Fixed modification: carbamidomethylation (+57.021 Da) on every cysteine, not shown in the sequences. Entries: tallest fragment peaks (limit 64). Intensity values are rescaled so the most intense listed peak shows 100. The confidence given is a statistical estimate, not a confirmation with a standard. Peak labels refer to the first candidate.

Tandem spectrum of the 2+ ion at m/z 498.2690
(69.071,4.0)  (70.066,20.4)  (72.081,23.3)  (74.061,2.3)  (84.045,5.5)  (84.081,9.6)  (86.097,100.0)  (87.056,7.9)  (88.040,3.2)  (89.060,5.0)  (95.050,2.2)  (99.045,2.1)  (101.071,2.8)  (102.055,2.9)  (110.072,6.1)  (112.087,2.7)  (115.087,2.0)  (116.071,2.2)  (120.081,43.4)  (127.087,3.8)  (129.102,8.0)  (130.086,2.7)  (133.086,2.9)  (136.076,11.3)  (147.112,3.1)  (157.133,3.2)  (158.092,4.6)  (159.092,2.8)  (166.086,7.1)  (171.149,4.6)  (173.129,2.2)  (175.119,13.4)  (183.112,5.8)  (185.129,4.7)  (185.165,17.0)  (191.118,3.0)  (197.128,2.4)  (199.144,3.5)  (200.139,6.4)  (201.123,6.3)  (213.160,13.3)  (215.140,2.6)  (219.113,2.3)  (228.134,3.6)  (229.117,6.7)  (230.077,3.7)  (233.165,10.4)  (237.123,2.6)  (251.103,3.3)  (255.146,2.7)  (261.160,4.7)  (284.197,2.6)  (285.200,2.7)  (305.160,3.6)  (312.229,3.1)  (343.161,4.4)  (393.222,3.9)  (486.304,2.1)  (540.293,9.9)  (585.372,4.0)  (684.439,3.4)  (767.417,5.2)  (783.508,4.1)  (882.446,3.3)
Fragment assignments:
175.119,y1 +R
393.222,y3 +AF
540.293,y4 +F
767.417,y6 +NI
882.446,y7 +D
229.117,b2 +ID
343.161,b3 +N
158.092,y1-NH3
305.160,y2-NH3
201.123,a2
191.118,int(FA-CO)
200.139,int(NI-CO)
219.113,int(FA)
228.134,int(NI)
230.077,int(DN)
233.165,int(IF-CO)
261.160,int(IF)
86.097,L/I immonium
87.056,N immonium
88.040,D immonium
112.087,R-NH3 immonium
120.081,F immonium
Possible peptides:
  IDNIFAFR: 0.99
Intensity explained: 53%; Precursor neutral mass: 994.523 Da; Residues the ladder does not order: A6-F7

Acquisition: The protease used was trypsin. Ions fragmented via HCD.